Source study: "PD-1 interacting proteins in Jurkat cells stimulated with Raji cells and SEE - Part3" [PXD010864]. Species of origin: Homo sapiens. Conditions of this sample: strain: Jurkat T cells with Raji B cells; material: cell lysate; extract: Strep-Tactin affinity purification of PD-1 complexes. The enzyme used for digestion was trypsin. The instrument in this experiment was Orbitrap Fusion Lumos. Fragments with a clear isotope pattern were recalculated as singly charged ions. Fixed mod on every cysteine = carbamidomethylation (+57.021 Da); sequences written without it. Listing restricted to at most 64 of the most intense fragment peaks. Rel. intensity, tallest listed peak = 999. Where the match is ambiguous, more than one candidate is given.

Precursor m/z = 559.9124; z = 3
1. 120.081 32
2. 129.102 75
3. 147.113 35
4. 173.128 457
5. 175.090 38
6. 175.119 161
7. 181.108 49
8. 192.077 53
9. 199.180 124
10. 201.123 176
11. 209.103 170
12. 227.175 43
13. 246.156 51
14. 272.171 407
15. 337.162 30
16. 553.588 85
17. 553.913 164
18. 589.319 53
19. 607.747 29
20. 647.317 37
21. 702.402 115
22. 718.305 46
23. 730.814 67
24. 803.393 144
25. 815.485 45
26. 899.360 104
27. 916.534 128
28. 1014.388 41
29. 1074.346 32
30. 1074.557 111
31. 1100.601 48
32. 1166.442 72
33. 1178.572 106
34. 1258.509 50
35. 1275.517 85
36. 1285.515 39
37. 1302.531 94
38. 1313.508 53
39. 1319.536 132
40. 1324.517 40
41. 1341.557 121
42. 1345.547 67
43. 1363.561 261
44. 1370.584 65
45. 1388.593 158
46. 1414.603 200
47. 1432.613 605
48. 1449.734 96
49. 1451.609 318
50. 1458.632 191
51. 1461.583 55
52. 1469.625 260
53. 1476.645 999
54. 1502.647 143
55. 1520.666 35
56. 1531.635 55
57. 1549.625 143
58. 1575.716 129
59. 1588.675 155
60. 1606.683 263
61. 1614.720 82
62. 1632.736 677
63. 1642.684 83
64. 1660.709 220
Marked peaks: 147.11 (y1), 1014.39 (y8), 1341.56 (y11), 1469.63 (y12), 1606.68 (y13), 209.10 (b2), 337.16 (b3), 1166.44 (b10), 1313.51 (b11), 129.10 (y1-H2O), 201.12 (y2-NH3), 1451.61 (y12-H2O), 1588.68 (y13-H2O), 647.32 (b6-NH3), 181.11 (a2), 1285.52 (a11), 553.91 (precursor-H2O(3+)), 120.08 (imm(F))
Rank 1: AHQVVEDGYEFFAK and a calcium ion in place of two protons (+37.947 Da), position not fixed by the fragments (prob. 0.90)
Observed mass: 1676.715 Da